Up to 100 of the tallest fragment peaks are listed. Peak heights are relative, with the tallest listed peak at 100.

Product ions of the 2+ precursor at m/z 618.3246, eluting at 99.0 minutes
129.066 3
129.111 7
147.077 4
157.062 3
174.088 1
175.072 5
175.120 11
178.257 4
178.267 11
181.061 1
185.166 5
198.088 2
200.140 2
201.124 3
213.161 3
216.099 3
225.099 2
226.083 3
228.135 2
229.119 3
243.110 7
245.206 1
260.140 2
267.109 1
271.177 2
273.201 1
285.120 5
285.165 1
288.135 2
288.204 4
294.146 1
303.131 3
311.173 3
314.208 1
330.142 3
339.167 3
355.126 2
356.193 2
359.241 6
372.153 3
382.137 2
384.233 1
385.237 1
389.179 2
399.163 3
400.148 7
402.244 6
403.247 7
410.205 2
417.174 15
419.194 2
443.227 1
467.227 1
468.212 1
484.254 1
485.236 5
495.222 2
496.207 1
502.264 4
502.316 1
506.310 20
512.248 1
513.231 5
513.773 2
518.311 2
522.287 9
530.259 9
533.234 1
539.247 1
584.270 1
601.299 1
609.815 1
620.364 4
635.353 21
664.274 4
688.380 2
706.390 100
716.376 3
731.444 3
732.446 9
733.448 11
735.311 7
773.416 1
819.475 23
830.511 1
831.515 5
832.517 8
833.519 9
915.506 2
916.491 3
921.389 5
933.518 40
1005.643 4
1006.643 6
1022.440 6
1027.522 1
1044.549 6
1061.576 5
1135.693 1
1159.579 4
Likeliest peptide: SSQNIAEFAIR (prob. 0.99)
PTMs: none | Precursor error: +3.3 ppm | Bonds covered: 9 of 10 | Protein: Esterase/lipase/thioesterase family protein (RHE_CH01714, Q2K9H7) | Location: 329-339 | Order taken from the database: none
Interpreted peaks: a2 (147.077); b2-H2O (157.062); b2 (175.072); y1 (175.120); internal SQ-H2O (198.088); internal NI-CO (200.140); internal SQ (216.099); internal NI (228.135); internal QN (243.110); y2-NH3 (271.177); b3-H2O (285.120); y2 (288.204); b3 (303.131); internal SQN (330.142); internal QNI (356.193); y3 (359.241); a4 (389.179); b4-H2O (399.163); b4-NH3 (400.148); b4 (417.174); internal AEFA (419.194); internal SQNI (443.227); a5 (502.264); y4 (506.310); b5-H2O (512.248); b5-NH3 (513.231); y9-H2O++ (522.287); b5 (530.259); b6-NH3 (584.270); b6 (601.299); parent-NH3++ (609.815); y5 (635.353); y6-H2O (688.380); y6 (706.390); y7 (819.475); y8-H2O (915.506); y8-NH3 (916.491); y8 (933.518); y9-NH3 (1044.549); y9 (1061.576)

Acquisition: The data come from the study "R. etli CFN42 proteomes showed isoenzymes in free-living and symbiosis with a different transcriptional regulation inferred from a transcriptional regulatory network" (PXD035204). The sample derives from Rhizobium etli CFN 42. Comparative proteomics of Rhizobium etli CFN42 grown free-living for 6 h in ammonium-succinate minimal medium versus bacteroids isolated from Phaseolus vulgaris nodules at 18 days post-inoculation. Protein profiles were used to identify condition-specific isoenzymes and to infer transcriptional regulatory networks for each state. Sample conditions: strain: CFN42; material: bacteroids from root nodules; setting: symbiosis with Phaseolus vulgaris; time: 18 days post-inoculation. The peptides come from proteins digested with trypsin. Instrument: LTQ; fragmentation: HCD.